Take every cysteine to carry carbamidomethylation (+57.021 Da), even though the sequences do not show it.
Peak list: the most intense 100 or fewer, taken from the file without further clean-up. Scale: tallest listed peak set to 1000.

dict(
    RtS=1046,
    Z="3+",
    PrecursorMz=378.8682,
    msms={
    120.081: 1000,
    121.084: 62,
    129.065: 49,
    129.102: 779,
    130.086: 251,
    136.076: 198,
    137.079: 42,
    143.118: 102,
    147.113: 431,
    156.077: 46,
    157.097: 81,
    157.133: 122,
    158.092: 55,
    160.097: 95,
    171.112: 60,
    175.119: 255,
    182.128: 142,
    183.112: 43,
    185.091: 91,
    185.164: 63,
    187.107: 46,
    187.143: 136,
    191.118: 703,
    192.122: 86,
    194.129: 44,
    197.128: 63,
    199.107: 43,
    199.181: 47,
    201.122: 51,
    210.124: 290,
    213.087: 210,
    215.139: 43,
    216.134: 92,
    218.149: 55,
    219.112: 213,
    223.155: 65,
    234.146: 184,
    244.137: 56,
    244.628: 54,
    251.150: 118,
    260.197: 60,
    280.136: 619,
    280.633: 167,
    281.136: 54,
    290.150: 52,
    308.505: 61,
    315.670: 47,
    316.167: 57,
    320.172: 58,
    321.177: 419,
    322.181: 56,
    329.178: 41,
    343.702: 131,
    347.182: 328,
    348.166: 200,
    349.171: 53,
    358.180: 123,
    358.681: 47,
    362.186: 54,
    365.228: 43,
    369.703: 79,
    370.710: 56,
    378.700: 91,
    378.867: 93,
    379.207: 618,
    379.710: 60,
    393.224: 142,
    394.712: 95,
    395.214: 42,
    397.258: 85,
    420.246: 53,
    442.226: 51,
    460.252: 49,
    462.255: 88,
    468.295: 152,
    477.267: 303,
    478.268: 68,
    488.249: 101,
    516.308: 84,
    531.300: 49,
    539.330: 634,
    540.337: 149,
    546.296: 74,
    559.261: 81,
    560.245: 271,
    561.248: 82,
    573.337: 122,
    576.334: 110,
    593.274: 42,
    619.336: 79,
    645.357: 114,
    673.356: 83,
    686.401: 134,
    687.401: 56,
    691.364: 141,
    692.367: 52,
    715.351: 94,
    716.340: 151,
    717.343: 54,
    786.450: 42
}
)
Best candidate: no confident match
Precursor neutral mass: 1133.583 Da

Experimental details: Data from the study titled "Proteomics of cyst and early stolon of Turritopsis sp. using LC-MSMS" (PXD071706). The sample: organism: Turritopsis sp; material: cyst; treatment: mechanical injury. Digestion enzyme: trypsin. Measured on LTQ Orbitrap (HCD).